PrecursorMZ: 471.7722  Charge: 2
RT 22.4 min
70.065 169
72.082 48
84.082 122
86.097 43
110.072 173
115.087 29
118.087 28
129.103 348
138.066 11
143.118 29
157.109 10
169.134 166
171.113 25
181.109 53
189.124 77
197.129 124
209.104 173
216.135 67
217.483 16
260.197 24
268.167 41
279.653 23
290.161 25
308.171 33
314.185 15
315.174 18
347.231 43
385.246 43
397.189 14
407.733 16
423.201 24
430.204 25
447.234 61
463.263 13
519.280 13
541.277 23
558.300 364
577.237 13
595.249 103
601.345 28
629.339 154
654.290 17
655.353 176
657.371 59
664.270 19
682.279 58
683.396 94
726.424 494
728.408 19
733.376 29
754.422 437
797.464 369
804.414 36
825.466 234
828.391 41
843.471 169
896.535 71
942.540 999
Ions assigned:
P immonium 70.07
V immonium 72.08
K-NH3 immonium 84.08
y_1 118.09
y_2-H2O 171.11
y_2 189.12
int. PVA 268.17
b_5++ 279.65
y_4 385.25
b_4 430.20
p-NH3++ 463.26
b_5-NH3 541.28
b_5 558.30
b_6 655.35
a_7 726.42
b_7 754.42
a_8 797.46
b_8 825.47
p 942.54
Proposed peptide: RESGKPVAV - 99%
Modified residues: none
Theoretical neutral mass: 941.5294 Da
Explained intensity: 60%
Bonds covered: 5 of 8
Protein's organism: Homo sapiens
Neutral mass: 941.530 Da
Likely interfering peptide: HAVDGDSKL (2+), giving b_2 209.10, y_2 260.20, b_3 308.17, y_3 347.23, b_4 423.20, y_5 519.28, b_6 595.25, b_7 682.28, y_7 733.38, y_8 804.41

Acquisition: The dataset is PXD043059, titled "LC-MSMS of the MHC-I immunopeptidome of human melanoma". Species sampled: Homo sapiens. Conditions of this sample: extract: MHC class I immunoprecipitated peptides. Take into account that no protease digestion was applied to these peptides. Instrument | orbitrap.